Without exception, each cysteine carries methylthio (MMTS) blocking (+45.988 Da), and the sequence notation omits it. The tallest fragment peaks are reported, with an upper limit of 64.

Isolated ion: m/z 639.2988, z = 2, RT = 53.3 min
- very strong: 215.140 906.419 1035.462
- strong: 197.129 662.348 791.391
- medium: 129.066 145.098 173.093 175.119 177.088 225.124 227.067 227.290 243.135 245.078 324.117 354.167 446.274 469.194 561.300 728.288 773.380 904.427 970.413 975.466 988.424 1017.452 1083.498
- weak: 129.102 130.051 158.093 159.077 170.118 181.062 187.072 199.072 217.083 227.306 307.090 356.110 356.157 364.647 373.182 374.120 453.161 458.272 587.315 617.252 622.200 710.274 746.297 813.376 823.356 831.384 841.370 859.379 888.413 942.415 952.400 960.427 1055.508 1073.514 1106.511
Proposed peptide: EIEDETDRITG (high)
Molecular formula: C51H84N14O24
Mass error: +3.7 ppm
Cleavages seen: 8 of 10
Cleavage: one end was not made by the enzyme
Peak identities:
215.140 → a2
1035.462 → y9
906.419 → y8
662.348 → y6
791.391 → y7
225.124 → b2-H2O
177.088 → y2
1017.452 → y9-H2O
243.135 → b2
970.413 → b8-H2O
245.078 → int(ED)
446.274 → y4
561.300 → y5
773.380 → y7-H2O
988.424 → b8
227.067 → int(ED-H2O)
1083.498 → b9-H2O
354.167 → b3-H2O
469.194 → b4-H2O
356.110 → int(EDE-H2O)
888.413 → y8-H2O
159.077 → y2-H2O
960.427 → a8
217.083 → int(TD)
199.072 → int(TD-H2O)
374.120 → int(EDE)
373.182 → int(TDR)

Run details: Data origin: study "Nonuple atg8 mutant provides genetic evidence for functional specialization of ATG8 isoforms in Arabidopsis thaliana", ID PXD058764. Source species: Arabidopsis thaliana. Recorded for this sample: strain: Col-0; material: seedlings, 7-day-old; extract: streptavidin pull-down of biotinylated proteins, on-bead trypsin digest. The digestion used trypsin. Setup: Orbitrap Exploris 480, HCD.